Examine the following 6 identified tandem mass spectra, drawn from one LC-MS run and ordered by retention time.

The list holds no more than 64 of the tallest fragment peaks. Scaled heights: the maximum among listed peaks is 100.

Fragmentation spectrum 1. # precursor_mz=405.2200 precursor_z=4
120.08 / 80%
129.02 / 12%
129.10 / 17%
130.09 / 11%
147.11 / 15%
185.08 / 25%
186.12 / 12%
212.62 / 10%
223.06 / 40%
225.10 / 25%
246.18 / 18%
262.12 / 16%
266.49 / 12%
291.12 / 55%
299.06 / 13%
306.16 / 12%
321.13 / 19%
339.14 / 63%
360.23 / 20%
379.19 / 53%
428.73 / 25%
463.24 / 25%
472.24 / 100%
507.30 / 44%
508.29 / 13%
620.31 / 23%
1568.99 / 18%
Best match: HSNIPAHVSPAFNVK (99%)
Annotated peaks:
| m/z | ion |
|---|---|
| 120.08 | immonium F |
| 129.10 | y1-H2O |
| 130.09 | y1-NH3 |
| 147.11 | y1 |
| 225.10 | b2 |
| 246.18 | y2 |
| 262.12 | int(FN) |
| 306.16 | int(PAH) |
| 321.13 | b3-H2O |
| 339.14 | b3 |
| 360.23 | y3 |
| 379.19 | b7 2+ |
| 428.73 | b8 2+ |
| 463.24 | b9-H2O 2+ |
| 472.24 | b9 2+ |
| 507.30 | y4 |
| 620.31 | b6 |

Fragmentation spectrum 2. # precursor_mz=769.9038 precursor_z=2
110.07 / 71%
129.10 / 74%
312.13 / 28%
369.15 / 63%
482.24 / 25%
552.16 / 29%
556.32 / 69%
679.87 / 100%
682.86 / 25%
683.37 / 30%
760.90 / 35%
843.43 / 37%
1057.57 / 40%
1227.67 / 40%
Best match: SSHGLTLSAEPGNLR (90%)
Annotated peaks:
| m/z | ion |
|---|---|
| 110.07 | immonium H |
| 312.13 | b3 |
| 369.15 | b4 |
| 482.24 | b5 |
| 556.32 | y5 |
| 682.86 | y13 2+ |
| 760.90 | parent-H2O 2+ |
| 843.43 | y8 |
| 1057.57 | y10 |
| 1227.67 | y12 |

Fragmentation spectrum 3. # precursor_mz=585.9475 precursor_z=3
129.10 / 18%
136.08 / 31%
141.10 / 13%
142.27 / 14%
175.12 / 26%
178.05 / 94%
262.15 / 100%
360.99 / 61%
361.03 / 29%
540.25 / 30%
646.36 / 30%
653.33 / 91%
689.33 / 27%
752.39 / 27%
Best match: LSM(ox)QEDGNLVIYDSR (90%)
Annotated peaks:
| m/z | ion |
|---|---|
| 136.08 | immonium Y |
| 175.12 | y1 |
| 262.15 | y2 |
| 540.25 | y4 |
| 653.33 | y5 |
| 752.39 | y6 |

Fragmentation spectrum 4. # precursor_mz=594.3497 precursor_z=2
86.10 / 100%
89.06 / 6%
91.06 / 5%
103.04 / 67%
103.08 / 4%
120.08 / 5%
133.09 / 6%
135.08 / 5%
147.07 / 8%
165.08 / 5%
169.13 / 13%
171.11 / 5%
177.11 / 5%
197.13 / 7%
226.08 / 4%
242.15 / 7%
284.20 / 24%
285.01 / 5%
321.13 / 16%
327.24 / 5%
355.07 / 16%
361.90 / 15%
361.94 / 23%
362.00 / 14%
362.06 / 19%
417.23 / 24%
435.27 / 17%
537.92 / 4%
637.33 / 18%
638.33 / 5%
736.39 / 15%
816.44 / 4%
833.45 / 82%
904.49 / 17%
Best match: LGLAPVSDIFR (99%)
Annotated peaks:
| m/z | ion |
|---|---|
| 86.10 | immonium L/I |
| 120.08 | immonium F |
| 169.13 | int(PV-CO) |
| 171.11 | b2 |
| 197.13 | int(PV) |
| 242.15 | int(GLA) |
| 284.20 | b3 |
| 417.23 | y7 2+ |
| 435.27 | y3 |
| 637.33 | y5 |
| 736.39 | y6 |
| 816.44 | y7-NH3 |
| 833.45 | y7 |
| 904.49 | y8 |

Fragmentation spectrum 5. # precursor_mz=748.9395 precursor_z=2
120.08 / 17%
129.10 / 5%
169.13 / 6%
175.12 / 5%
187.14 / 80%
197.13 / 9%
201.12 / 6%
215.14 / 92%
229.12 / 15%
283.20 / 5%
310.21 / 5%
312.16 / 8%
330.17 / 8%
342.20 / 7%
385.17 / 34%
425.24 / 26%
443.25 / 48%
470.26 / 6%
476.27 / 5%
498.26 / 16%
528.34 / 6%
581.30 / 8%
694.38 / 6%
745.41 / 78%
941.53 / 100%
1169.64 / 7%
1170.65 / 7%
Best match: TLIDIPVPTADITK (90%)
Annotated peaks:
| m/z | ion |
|---|---|
| 129.10 | y1-H2O |
| 187.14 | a2 |
| 197.13 | b2-H2O |
| 201.12 | int(ID-CO) |
| 215.14 | b2 |
| 229.12 | int(ID) |
| 310.21 | b3-H2O |
| 312.16 | int(DIT-H2O) |
| 330.17 | int(DIT) |
| 342.20 | int(LID) |
| 385.17 | int(PTAD) |
| 425.24 | b4-H2O |
| 443.25 | b4 |
| 476.27 | y4 |
| 498.26 | int(PTADI) |
| 581.30 | int(PVPTAD) |
| 745.41 | y7 |
| 941.53 | y9 |
| 1169.64 | y11 |
| 1170.65 | y11 isotope |

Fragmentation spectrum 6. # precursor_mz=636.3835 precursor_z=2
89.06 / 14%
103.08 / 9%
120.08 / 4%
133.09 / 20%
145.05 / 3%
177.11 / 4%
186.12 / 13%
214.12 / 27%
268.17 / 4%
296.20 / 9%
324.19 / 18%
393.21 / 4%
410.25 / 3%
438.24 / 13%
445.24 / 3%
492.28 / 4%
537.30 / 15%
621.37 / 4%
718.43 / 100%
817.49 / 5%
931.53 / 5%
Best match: QLVNVPSFLVR (90%)
Annotated peaks:
| m/z | ion |
|---|---|
| 120.08 | immonium F |
| 186.12 | int(VN-CO) |
| 214.12 | int(VN) |
| 324.19 | b3-NH3 |
| 438.24 | b4-NH3 |
| 445.24 | int(PSFL) |
| 537.30 | b5-NH3 |
| 621.37 | y5 |
| 718.43 | y6 |
| 817.49 | y7 |
| 931.53 | y8 |

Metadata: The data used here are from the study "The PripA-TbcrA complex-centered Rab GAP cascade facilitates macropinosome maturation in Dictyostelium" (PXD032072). Material from Dictyostelium discoideum was analysed. The protein sample was treated with trypsin for digestion. Instrument and fragmentation method: Q Exactive, HCD.